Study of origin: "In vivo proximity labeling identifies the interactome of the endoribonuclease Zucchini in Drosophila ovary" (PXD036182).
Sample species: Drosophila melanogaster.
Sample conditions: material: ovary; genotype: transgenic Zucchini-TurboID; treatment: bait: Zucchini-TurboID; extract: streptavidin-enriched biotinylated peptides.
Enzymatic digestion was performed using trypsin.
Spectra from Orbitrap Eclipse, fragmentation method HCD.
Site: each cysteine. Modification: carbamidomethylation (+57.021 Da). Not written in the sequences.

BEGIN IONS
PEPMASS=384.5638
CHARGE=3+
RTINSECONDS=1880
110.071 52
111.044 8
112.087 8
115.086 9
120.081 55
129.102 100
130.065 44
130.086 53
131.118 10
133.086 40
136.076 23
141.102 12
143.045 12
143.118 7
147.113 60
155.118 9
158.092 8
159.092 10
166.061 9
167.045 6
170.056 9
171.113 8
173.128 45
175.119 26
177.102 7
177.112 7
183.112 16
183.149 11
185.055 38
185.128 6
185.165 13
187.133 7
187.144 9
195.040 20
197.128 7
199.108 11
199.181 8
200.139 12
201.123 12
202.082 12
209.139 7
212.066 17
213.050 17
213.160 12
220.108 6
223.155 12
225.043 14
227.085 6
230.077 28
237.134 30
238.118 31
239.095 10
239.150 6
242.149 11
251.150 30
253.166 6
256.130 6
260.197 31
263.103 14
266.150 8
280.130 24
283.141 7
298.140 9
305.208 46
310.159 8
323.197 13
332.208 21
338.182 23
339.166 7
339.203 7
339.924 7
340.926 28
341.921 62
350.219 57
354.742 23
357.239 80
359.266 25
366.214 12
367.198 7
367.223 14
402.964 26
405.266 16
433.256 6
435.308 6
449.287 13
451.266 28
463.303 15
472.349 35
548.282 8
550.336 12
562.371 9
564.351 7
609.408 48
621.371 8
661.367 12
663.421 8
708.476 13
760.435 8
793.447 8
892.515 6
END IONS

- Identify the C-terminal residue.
  Lysine, symbol K.

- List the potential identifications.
  DNLTVHLVIK [0.99]

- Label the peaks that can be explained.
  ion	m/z
imm(H)	110.071
y1-H2O	129.102
y1-NH3	130.086
y1	147.113
a2	202.082
b2-H2O	212.066
b2-NH3	213.050
b2	230.077
y2	260.197
y5(2+)	305.208
int(TVH)	338.182
int(VHL)	350.219
y6(2+)	354.742
y3	359.266
y7(2+)	405.266
int(VHLV)	449.287
int(LTVH)	451.266
int(HLVI)	463.303
y4	472.349
y5	609.408
y6	708.476

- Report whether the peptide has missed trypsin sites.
  None.

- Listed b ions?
  b2.

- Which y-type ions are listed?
  y1, y2, y3, y4, y5, y6 and y7.

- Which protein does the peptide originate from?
  Ubiquilin-like protein (Ubqn, Q9VWD9), residues 70 to 79.